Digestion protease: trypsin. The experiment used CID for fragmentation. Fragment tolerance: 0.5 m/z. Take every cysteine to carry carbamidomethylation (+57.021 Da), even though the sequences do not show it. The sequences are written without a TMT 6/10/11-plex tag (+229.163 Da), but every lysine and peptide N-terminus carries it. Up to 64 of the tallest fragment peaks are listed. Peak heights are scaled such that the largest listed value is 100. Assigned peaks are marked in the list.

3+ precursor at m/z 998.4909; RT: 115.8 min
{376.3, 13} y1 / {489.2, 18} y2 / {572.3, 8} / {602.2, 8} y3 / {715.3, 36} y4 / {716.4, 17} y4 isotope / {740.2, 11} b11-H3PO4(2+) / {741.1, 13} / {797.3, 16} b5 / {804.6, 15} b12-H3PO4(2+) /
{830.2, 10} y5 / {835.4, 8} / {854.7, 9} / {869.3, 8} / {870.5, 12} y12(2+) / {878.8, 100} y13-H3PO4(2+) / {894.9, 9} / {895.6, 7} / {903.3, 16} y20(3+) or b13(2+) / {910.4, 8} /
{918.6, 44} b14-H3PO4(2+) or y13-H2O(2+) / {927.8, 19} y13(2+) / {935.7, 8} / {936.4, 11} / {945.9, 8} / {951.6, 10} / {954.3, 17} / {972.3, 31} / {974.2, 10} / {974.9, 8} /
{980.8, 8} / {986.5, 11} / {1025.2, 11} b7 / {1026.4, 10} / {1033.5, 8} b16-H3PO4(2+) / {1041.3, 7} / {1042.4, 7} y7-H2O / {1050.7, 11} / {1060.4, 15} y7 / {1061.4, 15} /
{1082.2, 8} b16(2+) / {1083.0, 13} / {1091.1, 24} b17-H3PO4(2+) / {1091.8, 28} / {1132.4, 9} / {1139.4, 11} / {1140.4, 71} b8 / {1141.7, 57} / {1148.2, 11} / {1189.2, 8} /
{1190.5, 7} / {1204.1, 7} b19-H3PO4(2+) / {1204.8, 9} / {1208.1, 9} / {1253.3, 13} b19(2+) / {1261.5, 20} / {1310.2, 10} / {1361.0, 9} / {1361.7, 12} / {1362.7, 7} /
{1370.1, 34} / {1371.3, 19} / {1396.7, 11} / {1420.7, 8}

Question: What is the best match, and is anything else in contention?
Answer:
#1 GSYMEVEDNRS[Phospho]QVETEDLILK, probability 99%

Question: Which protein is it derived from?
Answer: Aquaporin-4 (Aqp4, P55088), residues 275 to 295.